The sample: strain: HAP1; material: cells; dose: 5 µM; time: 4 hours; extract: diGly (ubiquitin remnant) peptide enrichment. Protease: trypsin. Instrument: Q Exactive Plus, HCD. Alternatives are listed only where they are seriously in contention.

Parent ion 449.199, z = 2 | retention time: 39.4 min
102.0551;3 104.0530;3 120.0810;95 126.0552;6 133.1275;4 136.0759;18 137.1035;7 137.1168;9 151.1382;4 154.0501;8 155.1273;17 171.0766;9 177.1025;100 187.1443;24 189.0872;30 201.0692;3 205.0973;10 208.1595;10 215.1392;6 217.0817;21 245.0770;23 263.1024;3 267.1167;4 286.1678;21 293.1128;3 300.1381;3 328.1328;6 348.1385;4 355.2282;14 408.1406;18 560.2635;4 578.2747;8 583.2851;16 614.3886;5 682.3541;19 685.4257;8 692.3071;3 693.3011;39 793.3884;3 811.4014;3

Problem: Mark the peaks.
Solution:
m/z 155.1273: y1+ +K(+8)
m/z 286.1678: y2+ +M
m/z 578.2747: y4+ +EY
m/z 693.3011: y5+ +D
m/z 205.0973: b2+ +GF
m/z 137.1168: y1-H2O+
m/z 560.2635: y4-H2O+
m/z 177.1025: a2+
m/z 217.0817: internal DE-CO
m/z 245.0770: internal DE
m/z 263.1024: internal FD
m/z 293.1128: internal EY
m/z 408.1406: internal DEY
m/z 102.0551: imm. E
m/z 104.0530: imm. M
m/z 120.0810: imm. F
m/z 136.0759: imm. Y

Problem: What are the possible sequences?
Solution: GFDEYMK(+8) (0.98)

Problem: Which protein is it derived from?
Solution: Fatty acid-binding protein 5 (FABP5, Q01469), residues 18 to 24.

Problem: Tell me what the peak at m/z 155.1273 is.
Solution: Ion: y1+. m/z: 155.1273. Corresponds to the last residue (K), charge 1+.

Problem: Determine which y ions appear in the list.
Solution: y1, y2, y4 and y5.